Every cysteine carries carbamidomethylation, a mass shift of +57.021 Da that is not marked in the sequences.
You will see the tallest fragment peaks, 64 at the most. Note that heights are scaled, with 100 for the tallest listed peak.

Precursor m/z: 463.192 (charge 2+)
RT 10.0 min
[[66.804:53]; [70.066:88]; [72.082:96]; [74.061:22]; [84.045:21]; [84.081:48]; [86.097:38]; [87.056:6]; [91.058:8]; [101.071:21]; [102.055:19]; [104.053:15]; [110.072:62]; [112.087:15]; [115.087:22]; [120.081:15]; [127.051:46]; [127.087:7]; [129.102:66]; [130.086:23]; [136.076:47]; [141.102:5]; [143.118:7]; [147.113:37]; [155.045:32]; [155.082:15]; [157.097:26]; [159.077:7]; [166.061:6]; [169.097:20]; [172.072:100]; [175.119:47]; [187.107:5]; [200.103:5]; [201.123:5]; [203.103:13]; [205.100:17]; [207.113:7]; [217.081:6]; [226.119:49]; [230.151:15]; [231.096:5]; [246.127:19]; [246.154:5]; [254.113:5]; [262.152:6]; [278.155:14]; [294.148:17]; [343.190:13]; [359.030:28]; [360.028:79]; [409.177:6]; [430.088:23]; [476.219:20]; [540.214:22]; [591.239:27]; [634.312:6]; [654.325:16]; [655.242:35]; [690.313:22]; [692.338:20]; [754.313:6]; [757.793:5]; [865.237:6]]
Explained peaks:
147.113: y1+ +K
294.148: y2+ +M[Oxidation]
409.177: y3+ +D
540.214: y4+ +M
655.242: y5+ +D
754.313: y6+ +V
172.072: b2+ +GN
129.102: y1-H2O+
130.086: y1-NH3+
230.151: y2-CH4SO+
476.219: y4-CH4SO+
690.313: y6-CH4SO+
155.045: b2-NH3+
254.113: b3-NH3+
72.082: imm(V)
84.081: imm(K-NH3)
87.056: imm(N)
104.053: imm(M)
Match: GNVDMDM[Oxidation]K
Probability: 90%
Runners-up: GNVDM[Oxidation]DMK (confidence 5%)
PTMs: oxidation on M7
Elemental formula: C35H60N10O15S2
Intensity explained: 36%
Protein: Bactofilin BacO (bacO, Q1D3H1)
Protein positions: 117-124
Protein's organism: Myxococcus xanthus
Observed mass: 924.369 Da
Stretches of unproven order: G1-N2

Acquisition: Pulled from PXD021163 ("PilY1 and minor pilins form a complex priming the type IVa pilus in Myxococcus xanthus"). The material is from Myxococcus xanthus DK 1622. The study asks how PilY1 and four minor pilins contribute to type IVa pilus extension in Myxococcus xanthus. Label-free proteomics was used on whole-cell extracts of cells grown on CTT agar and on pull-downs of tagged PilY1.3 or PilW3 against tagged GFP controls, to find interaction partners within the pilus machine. Conditions of this sample: strain: DK1622 derivative. Protein digestion was performed with trypsin. Instrument = Q Exactive.